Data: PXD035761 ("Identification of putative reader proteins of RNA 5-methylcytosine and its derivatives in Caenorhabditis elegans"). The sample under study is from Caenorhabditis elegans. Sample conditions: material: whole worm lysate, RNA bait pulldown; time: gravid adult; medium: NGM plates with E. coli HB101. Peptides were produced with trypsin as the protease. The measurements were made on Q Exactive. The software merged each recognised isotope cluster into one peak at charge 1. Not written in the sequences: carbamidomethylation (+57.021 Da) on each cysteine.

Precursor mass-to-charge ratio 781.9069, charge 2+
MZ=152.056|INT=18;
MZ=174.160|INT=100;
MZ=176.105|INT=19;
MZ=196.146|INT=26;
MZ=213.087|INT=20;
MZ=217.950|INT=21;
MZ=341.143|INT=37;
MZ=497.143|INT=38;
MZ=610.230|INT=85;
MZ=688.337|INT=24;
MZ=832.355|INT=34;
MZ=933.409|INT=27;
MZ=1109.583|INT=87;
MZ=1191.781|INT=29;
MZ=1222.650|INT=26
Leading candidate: DPQIGEYQIISATK
Estimated confidence: possible
Precursor neutral mass: 1561.799 Da
Marked peaks:
  213.087 b2
  341.143 b3
  1109.583 y10
  1222.650 y11